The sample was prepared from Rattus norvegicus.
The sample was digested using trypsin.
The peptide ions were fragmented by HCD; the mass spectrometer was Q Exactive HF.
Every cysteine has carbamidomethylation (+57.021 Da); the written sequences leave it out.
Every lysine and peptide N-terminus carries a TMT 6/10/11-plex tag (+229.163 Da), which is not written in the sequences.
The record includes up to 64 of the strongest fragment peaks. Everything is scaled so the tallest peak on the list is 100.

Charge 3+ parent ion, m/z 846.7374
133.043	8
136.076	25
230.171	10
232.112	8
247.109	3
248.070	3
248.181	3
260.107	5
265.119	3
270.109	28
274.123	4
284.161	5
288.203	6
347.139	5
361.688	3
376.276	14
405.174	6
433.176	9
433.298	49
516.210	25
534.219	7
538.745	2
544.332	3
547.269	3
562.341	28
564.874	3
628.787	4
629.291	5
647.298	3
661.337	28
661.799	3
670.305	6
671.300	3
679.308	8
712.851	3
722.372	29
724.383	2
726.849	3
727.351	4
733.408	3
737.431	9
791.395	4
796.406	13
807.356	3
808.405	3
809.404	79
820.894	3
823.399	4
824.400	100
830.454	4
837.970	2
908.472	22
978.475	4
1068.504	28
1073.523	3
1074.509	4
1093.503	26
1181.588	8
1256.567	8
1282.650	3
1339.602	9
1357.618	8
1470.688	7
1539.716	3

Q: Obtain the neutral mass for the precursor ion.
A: The value is 2537.190 Da, the product of (m/z − 1.00728) and 3.

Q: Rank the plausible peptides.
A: ESTNYPGDYTLCVSCEGK, high, 99%

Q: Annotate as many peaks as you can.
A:
* 133.043 = immonium C(cam)
* 136.076 = immonium Y
* 230.171 = intact tag
* 232.112 = CV-CO internal
* 247.109 = YT-H2O internal
* 248.070 = SC internal
* 260.107 = CV internal
* 265.119 = YT internal
* 270.109 = PGD internal
* 274.123 = LC internal
* 347.139 = CVS internal
* 361.688 = y_4++
* 376.276 = y_1
* 433.176 = YPGD internal
* 433.298 = y_2
* 534.219 = PGDYT internal
* 544.332 = y_3-H2O
* 562.341 = y_3
* 661.337 = b_4
* 722.372 = y_4
* 791.395 = y_5-H2O
* 796.406 = a_5
* 809.404 = y_5
* 824.400 = b_5
* 908.472 = y_6
* 978.475 = b_7
* 1068.504 = y_7
* 1093.503 = b_8
* 1181.588 = y_8
* 1256.567 = b_9
* 1339.602 = b_10-H2O
* 1357.618 = b_10
* 1470.688 = b_11

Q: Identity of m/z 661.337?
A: The m/z 661.337 peak is b_4, meaning the first 4 residues (ESTN), charge 1+.

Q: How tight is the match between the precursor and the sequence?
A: The mass error is +3.3 ppm, as the calculated m/z is 846.7346.

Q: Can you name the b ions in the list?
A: b4, b5, b7, b8, b9, b10 and b11.

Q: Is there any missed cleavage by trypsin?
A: The peptide contains none.